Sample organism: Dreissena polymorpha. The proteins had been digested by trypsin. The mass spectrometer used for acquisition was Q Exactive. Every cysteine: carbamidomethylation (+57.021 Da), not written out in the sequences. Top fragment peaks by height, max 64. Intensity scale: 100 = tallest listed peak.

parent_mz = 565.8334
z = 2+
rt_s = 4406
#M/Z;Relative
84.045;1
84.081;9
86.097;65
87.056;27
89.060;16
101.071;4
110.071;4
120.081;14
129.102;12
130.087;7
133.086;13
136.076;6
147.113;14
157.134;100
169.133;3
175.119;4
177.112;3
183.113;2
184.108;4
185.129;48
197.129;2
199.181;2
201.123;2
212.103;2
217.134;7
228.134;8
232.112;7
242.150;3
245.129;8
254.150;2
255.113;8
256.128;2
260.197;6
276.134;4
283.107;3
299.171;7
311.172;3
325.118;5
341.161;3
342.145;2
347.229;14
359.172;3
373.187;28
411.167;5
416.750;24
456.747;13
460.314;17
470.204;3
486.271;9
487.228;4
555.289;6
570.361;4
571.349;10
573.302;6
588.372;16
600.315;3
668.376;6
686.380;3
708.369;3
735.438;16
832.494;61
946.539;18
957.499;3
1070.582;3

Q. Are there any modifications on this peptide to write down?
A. No.

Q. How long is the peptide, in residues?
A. It has 10 residues.

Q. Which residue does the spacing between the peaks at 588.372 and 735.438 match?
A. The separation is 147.066, consistent with phenylalanine (F) at residue mass 147.068.

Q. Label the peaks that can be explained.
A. 147.11 (y1) | 260.20 (y2) | 347.23 (y3) | 460.31 (y4) | 588.37 (y5) | 735.44 (y6) | 832.49 (y7) | 416.75 (y7^2) | 946.54 (y8) | 185.13 (b2) | 299.17 (b3) | 129.10 (y1-H2O) | 130.09 (y1-NH3) | 570.36 (y5-H2O) | 571.35 (y5-NH3) | 157.13 (a2) | 183.11 (internal LS-H2O) | 184.11 (internal NP-CO) | 201.12 (internal LS) | 212.10 (internal NP) | 217.13 (internal PF-CO) | 228.13 (internal LN) | 242.15 (internal QL) | 245.13 (internal PF) | 276.13 (internal FQ) | 359.17 (internal NPF) | 373.19 (internal PFQ) | 486.27 (internal PFQL) | 487.23 (internal NPFQ) | 573.30 (internal PFQLS) | 84.05 (immonium Q-NH3) | 84.08 (immonium K-NH3) | 86.10 (immonium L/I) | 87.06 (immonium N) | 101.07 (immonium Q) | 120.08 (immonium F)

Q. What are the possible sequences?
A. ALNPFQLSLK
Conf.: 0.99